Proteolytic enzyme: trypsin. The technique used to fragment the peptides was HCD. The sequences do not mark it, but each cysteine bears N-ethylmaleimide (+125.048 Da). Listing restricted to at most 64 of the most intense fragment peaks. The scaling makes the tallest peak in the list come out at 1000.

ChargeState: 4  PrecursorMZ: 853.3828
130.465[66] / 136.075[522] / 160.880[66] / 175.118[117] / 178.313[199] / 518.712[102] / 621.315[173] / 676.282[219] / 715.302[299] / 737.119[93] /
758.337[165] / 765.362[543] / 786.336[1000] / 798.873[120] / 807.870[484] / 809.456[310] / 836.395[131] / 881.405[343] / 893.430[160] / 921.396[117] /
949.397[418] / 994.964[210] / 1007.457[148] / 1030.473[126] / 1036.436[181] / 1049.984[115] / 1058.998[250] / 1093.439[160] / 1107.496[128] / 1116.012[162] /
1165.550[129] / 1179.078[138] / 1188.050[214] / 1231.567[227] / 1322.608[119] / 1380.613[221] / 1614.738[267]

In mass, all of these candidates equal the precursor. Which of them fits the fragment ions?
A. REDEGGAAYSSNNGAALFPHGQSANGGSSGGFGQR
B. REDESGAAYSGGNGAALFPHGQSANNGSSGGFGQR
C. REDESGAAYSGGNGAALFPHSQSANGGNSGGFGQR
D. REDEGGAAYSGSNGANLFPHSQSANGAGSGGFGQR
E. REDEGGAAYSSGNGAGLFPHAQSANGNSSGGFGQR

D, sequence REDEGGAAYSGSNGANLFPHSQSANGAGSGGFGQR.

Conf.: 99%
Peak identities:
m/z 136.08: Y immonium
m/z 175.12: y1
m/z 518.71: b10 2+
m/z 621.32: y6
m/z 676.28: b14 2+
m/z 715.30: b7
m/z 758.34: a8
m/z 765.36: y8
m/z 786.34: b8
m/z 798.87: y17-H2O 2+
m/z 807.87: y17 2+
m/z 836.40: y9
m/z 881.41: y18 2+
m/z 893.43: y10
m/z 949.40: b9
m/z 994.96: y20 2+
m/z 1007.46: y11
m/z 1030.47: y21 2+
m/z 1036.44: b10
m/z 1049.98: y22-H2O 2+
m/z 1059.00: y22 2+
m/z 1093.44: b11
m/z 1107.50: y23-NH3 2+
m/z 1116.01: y23 2+
m/z 1165.55: y13
m/z 1188.05: y25 2+
m/z 1231.57: y26 2+
m/z 1380.61: y15
m/z 1614.74: y17